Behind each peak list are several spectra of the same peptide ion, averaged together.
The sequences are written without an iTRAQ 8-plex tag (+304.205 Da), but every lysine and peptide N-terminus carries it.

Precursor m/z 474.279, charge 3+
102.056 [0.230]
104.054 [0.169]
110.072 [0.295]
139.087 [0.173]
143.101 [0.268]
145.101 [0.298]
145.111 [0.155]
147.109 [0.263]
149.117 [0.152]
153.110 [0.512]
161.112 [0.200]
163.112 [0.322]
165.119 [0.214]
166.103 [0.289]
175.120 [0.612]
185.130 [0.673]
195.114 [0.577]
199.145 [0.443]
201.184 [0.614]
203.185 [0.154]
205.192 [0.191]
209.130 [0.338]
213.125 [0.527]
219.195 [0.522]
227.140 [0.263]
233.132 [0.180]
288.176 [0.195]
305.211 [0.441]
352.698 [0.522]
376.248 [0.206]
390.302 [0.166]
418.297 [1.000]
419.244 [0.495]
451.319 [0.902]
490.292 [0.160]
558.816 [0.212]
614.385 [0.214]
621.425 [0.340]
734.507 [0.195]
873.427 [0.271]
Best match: LLGEERPFR
Certainty: 0.99
Share of listed intensity explained: 28%
Organism: Escherichia coli
Marked peaks:
102.056 [0.230] [imm. E]
104.054 [0.169] [n/a]
110.072 [0.295] [n/a]
139.087 [0.173] [n/a]
143.101 [0.268] [n/a]
145.101 [0.298] [n/a]
145.111 [0.155] [n/a]
147.109 [0.263] [n/a]
149.117 [0.152] [n/a]
153.110 [0.512] [n/a]
161.112 [0.200] [n/a]
163.112 [0.322] [n/a]
165.119 [0.214] [n/a]
166.103 [0.289] [n/a]
175.120 [0.612] [y1]
185.130 [0.673] [n/a]
195.114 [0.577] [n/a]
199.145 [0.443] [n/a]
201.184 [0.614] [n/a]
203.185 [0.154] [n/a]
205.192 [0.191] [n/a]
209.130 [0.338] [n/a]
213.125 [0.527] [n/a]
219.195 [0.522] [n/a]
227.140 [0.263] [n/a]
233.132 [0.180] [n/a]
288.176 [0.195] [y4²⁺]
305.211 [0.441] [intact tag]
352.698 [0.522] [y5²⁺]
376.248 [0.206] [n/a]
390.302 [0.166] [a1]
418.297 [1.000] [b1]
419.244 [0.495] [y3]
451.319 [0.902] [n/a]
490.292 [0.160] [n/a]
558.816 [0.212] [n/a]
614.385 [0.214] [n/a]
621.425 [0.340] [n/a]
734.507 [0.195] [n/a]
873.427 [0.271] [y7-NH3]

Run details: organism=Escherichia coli. Fragmentation mode: HCD.